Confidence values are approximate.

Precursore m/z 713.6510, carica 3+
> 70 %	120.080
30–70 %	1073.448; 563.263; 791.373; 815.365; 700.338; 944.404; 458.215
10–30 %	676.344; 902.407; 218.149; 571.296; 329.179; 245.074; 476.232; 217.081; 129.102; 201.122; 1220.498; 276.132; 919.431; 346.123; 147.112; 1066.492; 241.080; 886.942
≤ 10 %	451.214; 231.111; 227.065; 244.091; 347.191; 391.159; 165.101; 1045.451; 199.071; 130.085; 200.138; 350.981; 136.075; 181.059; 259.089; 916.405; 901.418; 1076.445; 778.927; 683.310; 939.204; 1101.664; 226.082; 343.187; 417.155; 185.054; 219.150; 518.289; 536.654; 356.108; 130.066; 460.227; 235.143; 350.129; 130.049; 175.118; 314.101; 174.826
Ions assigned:
- imm. F, 120.08
- y1-H2O, 129.10
- y1-NH3, 130.09
- y1, 147.11
- int(SE-H2O), 199.07
- y2-H2O, 200.14
- y2-NH3, 201.12
- int(SE), 217.08
- y2, 218.15
- int(ED-H2O), 227.07
- int(EE-H2O), 241.08
- int(QD), 244.09
- int(ED), 245.07
- int(EE), 259.09
- int(FQ), 276.13
- y3-H2O, 329.18
- b2, 343.19
- int(SEE), 346.12
- y3, 347.19
- int(FQD), 391.16
- y8-H2O^2, 451.21
- b3, 458.22
- y4, 476.23
- y5, 563.26
- b4, 571.30
- y6, 676.34
- b5-NH3, 683.31
- b5, 700.34
- y7, 791.37
- b6, 815.37
- y8-H2O, 901.42
- y8-NH3, 902.41
- a7, 916.41
- y8, 919.43
- b7, 944.40
- a8, 1045.45
- y9, 1066.49
- b8, 1073.45
First choice: RWDLEDEEFQDISEEAK [very high]
PTMs: none
Formula: C92H135N23O36
Intensity explained: 89%
Cleavages seen: 15 of 16
Taxon: Homo sapiens
Measured neutral mass: 2137.931 Da

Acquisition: The sample derives from Homo sapiens. Fragmentation was carried out by HCD.